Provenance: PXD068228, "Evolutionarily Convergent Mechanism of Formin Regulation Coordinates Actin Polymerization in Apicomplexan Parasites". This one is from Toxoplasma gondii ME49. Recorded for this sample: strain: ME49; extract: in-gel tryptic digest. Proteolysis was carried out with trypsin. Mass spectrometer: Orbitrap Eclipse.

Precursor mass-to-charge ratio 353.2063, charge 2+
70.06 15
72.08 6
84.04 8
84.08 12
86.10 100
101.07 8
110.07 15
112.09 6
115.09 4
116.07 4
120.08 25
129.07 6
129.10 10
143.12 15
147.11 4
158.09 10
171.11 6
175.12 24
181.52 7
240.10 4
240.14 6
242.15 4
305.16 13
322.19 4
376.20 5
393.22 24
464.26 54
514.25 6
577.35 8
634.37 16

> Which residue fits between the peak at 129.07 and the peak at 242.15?
Difference 113.08, in line with leucine or isoleucine (L/I) (residue mass 113.08).

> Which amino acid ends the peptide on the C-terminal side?
Arginine, symbol R.

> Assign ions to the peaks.
Imm-L/I (86.10) | a2 (101.07) | Imm-R-NH3 (112.09) | Imm-F (120.08) | b2 (129.07) | internal GL-CO (143.12) | y1-NH3 (158.09) | internal GL (171.11) | y1 (175.12) | b3 (242.15) | y2-NH3 (305.16) | y2 (322.19) | y3-NH3 (376.20) | y3 (393.22) | y4 (464.26) | y5 (577.35) | y6 (634.37)

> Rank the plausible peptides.
AGLAAFR (high, 99%)

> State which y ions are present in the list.
y1, y2, y3, y4, y5 and y6.

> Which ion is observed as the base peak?
The signal at m/z 86.10 corresponds to Imm-L/I, namely the immonium ion of leucine or isoleucine.